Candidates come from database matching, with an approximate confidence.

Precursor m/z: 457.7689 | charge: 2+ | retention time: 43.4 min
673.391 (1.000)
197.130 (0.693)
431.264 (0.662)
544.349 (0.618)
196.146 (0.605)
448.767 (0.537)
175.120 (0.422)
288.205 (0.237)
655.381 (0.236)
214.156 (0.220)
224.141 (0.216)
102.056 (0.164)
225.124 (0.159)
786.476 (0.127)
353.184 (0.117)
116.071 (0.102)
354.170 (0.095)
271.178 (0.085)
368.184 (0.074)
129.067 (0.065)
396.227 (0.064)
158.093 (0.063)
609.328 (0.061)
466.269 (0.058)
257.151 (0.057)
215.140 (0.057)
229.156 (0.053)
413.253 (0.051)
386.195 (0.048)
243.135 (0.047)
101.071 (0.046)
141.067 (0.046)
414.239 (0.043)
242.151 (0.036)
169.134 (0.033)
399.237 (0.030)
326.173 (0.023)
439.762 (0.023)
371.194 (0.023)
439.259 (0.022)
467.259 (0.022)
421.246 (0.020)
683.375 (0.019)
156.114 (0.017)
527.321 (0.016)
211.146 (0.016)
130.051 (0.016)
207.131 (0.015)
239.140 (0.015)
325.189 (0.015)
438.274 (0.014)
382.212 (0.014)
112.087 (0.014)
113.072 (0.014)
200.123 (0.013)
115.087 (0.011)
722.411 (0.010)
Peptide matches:
#1 QLEIE(me)IR (90%)
Organism: Mytilus edulis
Neutral mass: 913.523 Da
Order taken from the database: none
Peak annotations: 175.12 [y1 +R], 288.21 [y2 +I], 431.26 [y3 +E(me)], 544.35 [y4 +I], 673.39 [y5 +E], 786.48 [y6 +L], 242.15 [b2 +QL], 371.19 [b3 +E], 158.09 [y1-NH3], 271.18 [y2-NH3], 413.25 [y3-H2O], 414.24 [y3-NH3], 527.32 [y4-NH3], 655.38 [y5-H2O], 224.14 [b2-H2O], 225.12 [b2-NH3], 353.18 [b3-H2O], 354.17 [b3-NH3], 466.27 [b4-H2O], 609.33 [b5-H2O], 722.41 [b6-H2O], 101.07 [a1], 214.16 [a2], 448.77 [p-H2O^2+], 215.14 [int(LE-CO)], 229.16 [int(IE(me)-CO)], 239.14 [int(IE(me)-H2O)], 243.14 [int(LE)], 257.15 [int(IE(me))], 368.18 [int(EIE(me)-H2O)], 386.20 [int(EIE(me))], 102.06 [immonium E], 112.09 [immonium R-NH3]

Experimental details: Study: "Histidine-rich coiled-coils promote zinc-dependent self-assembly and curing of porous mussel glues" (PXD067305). The sample was taken from Mytilus edulis. The proteins underwent trypsin digestion. Instrument used: Orbitrap Fusion.